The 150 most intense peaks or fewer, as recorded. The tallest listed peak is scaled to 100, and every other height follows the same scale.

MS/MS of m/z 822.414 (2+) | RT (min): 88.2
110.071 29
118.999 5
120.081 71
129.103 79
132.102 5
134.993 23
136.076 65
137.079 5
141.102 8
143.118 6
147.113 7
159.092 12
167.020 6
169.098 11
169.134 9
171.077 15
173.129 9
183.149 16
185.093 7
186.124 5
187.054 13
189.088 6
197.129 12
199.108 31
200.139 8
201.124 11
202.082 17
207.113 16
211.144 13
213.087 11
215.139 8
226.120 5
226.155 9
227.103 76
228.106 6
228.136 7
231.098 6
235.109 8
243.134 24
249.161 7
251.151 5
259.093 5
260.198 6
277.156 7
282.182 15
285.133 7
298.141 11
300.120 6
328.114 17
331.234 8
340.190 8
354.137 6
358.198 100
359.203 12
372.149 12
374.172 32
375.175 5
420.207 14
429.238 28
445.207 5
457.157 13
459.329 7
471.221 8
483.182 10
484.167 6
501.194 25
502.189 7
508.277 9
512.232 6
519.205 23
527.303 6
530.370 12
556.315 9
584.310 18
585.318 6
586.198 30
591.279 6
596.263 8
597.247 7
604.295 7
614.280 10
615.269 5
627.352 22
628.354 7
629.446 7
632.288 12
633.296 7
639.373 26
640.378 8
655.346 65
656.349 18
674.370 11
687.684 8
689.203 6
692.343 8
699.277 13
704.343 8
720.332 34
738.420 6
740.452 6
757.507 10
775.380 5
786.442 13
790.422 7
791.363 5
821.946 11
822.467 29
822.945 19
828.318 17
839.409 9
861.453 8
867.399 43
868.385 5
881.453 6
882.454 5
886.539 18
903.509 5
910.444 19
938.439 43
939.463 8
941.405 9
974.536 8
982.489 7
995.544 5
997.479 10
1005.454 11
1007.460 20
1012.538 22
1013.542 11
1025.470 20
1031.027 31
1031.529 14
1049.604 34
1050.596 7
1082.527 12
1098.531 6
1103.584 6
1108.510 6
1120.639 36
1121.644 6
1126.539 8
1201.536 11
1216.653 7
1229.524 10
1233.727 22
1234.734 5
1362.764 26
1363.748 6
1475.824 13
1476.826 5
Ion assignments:
132.102,y1 +I
358.198,y3 +PE
429.238,y4 +A
639.373,y6 +PI
786.442,y7 +F
1012.538,y9 +PE
202.082,b2 +NS
519.205,b5 +STE
632.288,b6 +I
1005.454,b9 +PEF
243.134,y2-H2O
340.190,y3-H2O
372.149,b4-H2O
501.194,b5-H2O
614.280,b6-H2O
615.269,b6-NH3
604.295,a6
282.182,int. PIA
298.141,int. APE
374.172,int. PEF
471.221,int. PEFP
508.277,int. PIAPE
584.310,int. PEFPI
655.346,int. PEFPIA
120.081,imm F
359.203,y3 iso1
375.175,int. PEF iso1
585.318,int. PEFPI iso1
633.296,b6 iso1
640.378,y6 iso1
656.349,int. PEFPIA iso1
1013.542,y9 iso1
Candidate: NSSTEIPEFPIAPEI, probability 99%
Modifications: none | Formula: C74H114N16O26 | Theoretical neutral mass: 1642.8090 Da | Intensity explained: 29% | Bonds covered: 8 of 14 | Source protein: Elongin-C (ELOC, Q15369) | Location: 85-99 | Taxon: Homo sapiens | Measured neutral mass: 1642.813 Da | Order not shown by the fragments: N1-S2, S3-E5, P7-E8, P10-I11, P13-E14

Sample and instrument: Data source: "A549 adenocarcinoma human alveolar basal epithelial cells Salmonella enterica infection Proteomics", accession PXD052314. The study's record names Escherichia coli and Homo sapiens. Keep in mind that nobody digested this sample with a protease before measuring it. These are HCD spectra acquired on Orbitrap Exploris 480.